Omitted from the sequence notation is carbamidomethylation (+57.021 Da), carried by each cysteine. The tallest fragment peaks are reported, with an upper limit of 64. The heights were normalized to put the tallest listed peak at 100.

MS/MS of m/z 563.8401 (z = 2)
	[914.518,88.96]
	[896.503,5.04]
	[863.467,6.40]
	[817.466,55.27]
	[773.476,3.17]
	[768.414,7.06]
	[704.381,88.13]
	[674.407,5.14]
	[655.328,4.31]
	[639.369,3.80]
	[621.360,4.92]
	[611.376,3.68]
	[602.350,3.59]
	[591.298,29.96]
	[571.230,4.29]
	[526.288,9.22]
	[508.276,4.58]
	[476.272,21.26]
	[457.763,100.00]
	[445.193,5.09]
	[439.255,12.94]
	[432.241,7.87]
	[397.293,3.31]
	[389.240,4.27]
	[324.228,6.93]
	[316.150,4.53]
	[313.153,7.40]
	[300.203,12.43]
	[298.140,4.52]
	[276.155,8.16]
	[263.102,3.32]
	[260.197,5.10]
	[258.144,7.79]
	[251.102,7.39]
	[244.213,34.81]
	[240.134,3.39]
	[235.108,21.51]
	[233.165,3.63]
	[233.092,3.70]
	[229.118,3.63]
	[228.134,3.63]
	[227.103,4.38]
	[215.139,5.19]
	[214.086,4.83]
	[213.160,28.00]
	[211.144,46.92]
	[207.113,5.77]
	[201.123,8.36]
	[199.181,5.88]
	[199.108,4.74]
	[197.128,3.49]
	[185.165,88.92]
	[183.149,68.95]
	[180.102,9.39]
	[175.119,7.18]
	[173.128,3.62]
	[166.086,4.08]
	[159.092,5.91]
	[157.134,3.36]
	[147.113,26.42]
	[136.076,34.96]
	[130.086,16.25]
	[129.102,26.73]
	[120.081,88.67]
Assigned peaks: 147.113 y1+ | 276.155 y2+ | 389.240 y3+ | 476.272 y4+ | 591.298 y5+ | 704.381 y6+ | 817.466 y7+ | 914.518 y8+ | 457.763 y8++ | 213.160 b2+ | 129.102 y1-H2O+ | 130.086 y1-NH3+ | 258.144 y2-H2O+ | 896.503 y8-H2O+ | 185.165 a2+ | 173.128 internal SL-CO | 183.149 internal LP-CO | 201.123 internal SL | 211.144 internal LP | 229.118 internal ID | 298.140 internal IDS-H2O | 316.150 internal IDS | 324.228 internal LPL | 439.255 internal PLID | 445.193 internal DSLE | 526.288 internal PLIDS | 639.369 internal PLIDSL
Call: VLPLIDSLEK
How sure: 99%
Close rivals: n/a
PTMs: none; Molecular formula: C52H91N11O16; Calculated monoisotopic mass: 1125.6645 Da; Precursor error: +1.0 ppm; Bond coverage: 8 of 9; Protein match: Uncharacterized protein (EHI_120860, C4M7Q2); Residues: 283-292; Precursor neutral mass: 1125.666 Da; Residues whose order the peaks leave open: V1-L2

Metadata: The analysed material came from Entamoeba histolytica HM-1:IMSS. The sample: strain: HM-1:IMSS; material: trophozoites; genotype: empty vector (pEhEx-HA mock); treatment: DSP crosslinking; medium: BIS medium; extract: anti-HA co-immunoprecipitation eluate. Digest: trypsin. Which instrument? Orbitrap Fusion Lumos.